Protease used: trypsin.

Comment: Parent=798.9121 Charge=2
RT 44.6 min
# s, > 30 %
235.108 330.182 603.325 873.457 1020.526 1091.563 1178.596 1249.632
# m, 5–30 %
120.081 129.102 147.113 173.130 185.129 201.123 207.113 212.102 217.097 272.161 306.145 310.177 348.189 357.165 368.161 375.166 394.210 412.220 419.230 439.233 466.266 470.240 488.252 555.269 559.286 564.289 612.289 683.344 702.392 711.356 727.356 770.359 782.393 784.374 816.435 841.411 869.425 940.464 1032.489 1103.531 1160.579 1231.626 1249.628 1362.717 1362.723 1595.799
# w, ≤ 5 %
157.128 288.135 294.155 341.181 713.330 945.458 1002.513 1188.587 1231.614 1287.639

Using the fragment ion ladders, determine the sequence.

The precursor m/z of 798.9121 at charge 2+ translates to a neutral mass of 1595.810 Da.

Take water plus a proton (19.018) as the start and read the y series from the C-terminus:
y1 147.113: +128.095 = K
y2 310.177: +163.064 = Y
y(n) 466.266: +156.089 = a gap consistent with R, or G + V
y(n) 603.325: +137.059 = H
y(n) 702.392: +99.067 = V
y(n) 816.435: +114.043 = N
y(n) 873.457: +57.022 = G
y(n) 1020.526: +147.069 = F
y(n) 1091.563: +71.037 = A
y(n) 1178.596: +87.033 = S
y(n) 1249.632: +71.036 = A
y(n) 1362.717: +113.085 = L/I
From the final y ion to the full peptide (MH+): 234.10 = a gap consistent with A + Y, or F + S, or H + P

The b-ion series, read from the N-terminus, with a start of 1.007 (one proton):
b2 235.108: +234.101 = a gap consistent with A + Y, or F + S, or H + P
b3 348.189: +113.081 = L/I
b4 419.230: +71.041 = A
b(n) 1188.587: +769.357 = residues not identified by this step
b(n) 1287.639: +99.052 = V
Subtract the last b ion from the whole peptide (MH+, less water): 291.17 = a gap consistent with K + Y

Across the two ladders, b 1188.587 to the complement of y 466.266: 57.03 = G

These singly charged ions give only part of the sequence: {234.101}LASAFGNVHGVYK. Mass does not tell L from I, so L stands for either.

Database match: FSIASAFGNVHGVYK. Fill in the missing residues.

Gap 234.101 -> FS (234.100)
The whole peptide comes to 1595.810 Da, against 1595.810 measured.

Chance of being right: 0.99
Annotation:
F immonium 120.081
y(1)-18 129.102
y(1) 147.113
int. SI-28 173.130
int. IA 185.129
int. SI 201.123
a(2) 207.113
b(2)-18 217.097
b(2) 235.108
int. SIA 272.161
int. SAF-18 288.135
int. VHG 294.155
int. SAF 306.145
y(2) 310.177
b(3)-18 330.182
b(3) 348.189
b(4) 419.230
y(4) 466.266
b(5)-18 488.252
b(6)-18 559.286
y(5) 603.325
y(6) 702.392
y(7) 816.435
y(8) 873.457
y(9) 1020.526
y(10) 1091.563
y(11)-18 1160.579
y(11) 1178.596
b(12) 1188.587
y(12)-18 1231.626
y(12) 1249.632
b(13) 1287.639
y(13) 1362.717